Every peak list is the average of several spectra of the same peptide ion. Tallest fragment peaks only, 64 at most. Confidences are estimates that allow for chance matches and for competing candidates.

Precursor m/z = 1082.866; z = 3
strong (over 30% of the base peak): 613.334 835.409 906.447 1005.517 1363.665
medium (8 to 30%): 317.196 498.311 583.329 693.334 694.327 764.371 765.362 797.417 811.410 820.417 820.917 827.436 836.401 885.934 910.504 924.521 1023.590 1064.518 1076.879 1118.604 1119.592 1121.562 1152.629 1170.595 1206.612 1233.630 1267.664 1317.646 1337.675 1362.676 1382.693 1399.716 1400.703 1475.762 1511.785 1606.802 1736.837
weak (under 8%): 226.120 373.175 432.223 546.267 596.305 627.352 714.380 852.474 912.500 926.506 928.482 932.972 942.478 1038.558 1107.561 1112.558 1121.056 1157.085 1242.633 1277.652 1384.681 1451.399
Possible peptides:
* RVEIDPSLLEDDKEMLEDLVAAAFN[Deamidated]DAAR	very high
Formula: C139H224N36O51S; Calculated monoisotopic mass: 3245.5762 Da; Explained intensity: 53%; Bonds covered: 20 of 28; Source protein: Nucleoid-associated protein YbaB (ybaB, P0A8B5); Protein positions: 54-82; Organism: Escherichia coli; Order not fixed by the main ion series: R1-I4, P6-S7, E17-D18, F24-N25, A27-R29
Fragment matches: 317.20 [y3] | 373.18 [int. DKE] | 432.22 [y4] | 498.31 [b4] | 596.31 [b5-NH3] | 613.33 [b5] | 694.33 [y6] | 765.36 [y7] | 797.42 [b7] | 811.41 [b14-H2O++] | 820.42 [b14++] | 820.92 [b14++ isotope] | 836.40 [y8] | 885.93 [b15++] | 910.50 [b8] | 932.97 [y17++] | 942.48 [b16++] | 1023.59 [b9] | 1064.52 [b18++] | 1076.88 [precursor-H2O+++] | 1112.56 [b19-NH3++] | 1119.59 [y11] | 1121.06 [b19++] | 1121.56 [b19++ isotope] | 1152.63 [b10] | 1170.60 [b20++] | 1267.66 [b11] | 1317.65 [y24++] | 1363.67 [y13] | 1382.69 [b12] | 1736.84 [y16]

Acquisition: The specimen is from Escherichia coli. Peptides were fragmented with HCD.